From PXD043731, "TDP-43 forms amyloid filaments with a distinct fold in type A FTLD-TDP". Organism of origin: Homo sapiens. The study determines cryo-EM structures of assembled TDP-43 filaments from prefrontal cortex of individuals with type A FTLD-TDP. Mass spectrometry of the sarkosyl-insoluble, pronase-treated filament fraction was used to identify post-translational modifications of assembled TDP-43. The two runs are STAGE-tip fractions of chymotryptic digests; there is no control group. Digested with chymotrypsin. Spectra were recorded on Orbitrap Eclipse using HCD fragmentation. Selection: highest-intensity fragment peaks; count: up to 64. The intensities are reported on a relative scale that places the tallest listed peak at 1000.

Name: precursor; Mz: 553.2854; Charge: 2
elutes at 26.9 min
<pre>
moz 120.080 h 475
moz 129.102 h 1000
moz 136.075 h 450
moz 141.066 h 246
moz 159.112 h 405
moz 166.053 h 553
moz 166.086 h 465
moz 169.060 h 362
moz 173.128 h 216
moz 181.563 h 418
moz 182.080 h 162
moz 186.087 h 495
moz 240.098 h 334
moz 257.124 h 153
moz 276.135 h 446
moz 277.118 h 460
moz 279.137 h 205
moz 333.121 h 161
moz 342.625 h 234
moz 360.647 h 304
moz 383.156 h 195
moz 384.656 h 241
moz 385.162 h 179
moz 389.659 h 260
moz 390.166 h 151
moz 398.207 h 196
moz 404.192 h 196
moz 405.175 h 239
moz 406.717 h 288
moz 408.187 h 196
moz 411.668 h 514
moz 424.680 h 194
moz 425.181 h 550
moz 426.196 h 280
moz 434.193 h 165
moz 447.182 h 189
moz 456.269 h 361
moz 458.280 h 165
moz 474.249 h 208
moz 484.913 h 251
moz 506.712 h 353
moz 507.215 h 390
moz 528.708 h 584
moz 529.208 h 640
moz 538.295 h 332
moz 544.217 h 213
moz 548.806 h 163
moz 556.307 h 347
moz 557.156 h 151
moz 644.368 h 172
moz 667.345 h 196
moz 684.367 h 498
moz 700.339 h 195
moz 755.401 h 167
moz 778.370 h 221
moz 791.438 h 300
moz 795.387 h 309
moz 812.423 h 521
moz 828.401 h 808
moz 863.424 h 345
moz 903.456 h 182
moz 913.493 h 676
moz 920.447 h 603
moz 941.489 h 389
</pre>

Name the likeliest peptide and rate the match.
ANEKLQQQF
Estimated confidence: secure, 99%

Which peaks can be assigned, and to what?
812.423 b7; 684.367 b6; 186.087 b2; 120.080 immonium F; 166.086 y1; 277.118 y2-17; 276.135 y2-18; 169.060 b2-17; 556.307 b5; 538.295 b5-18; 791.438 y6; 406.717 b7^2; 426.196 b4-17; 405.175 y3-17; 398.207 b7-17^2; 404.192 y3-18; 667.345 b6-17; 903.456 y7-17

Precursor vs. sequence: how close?
The error is -0.1 ppm, given a calculated m/z of 553.2855.

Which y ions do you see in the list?
y1 and y6.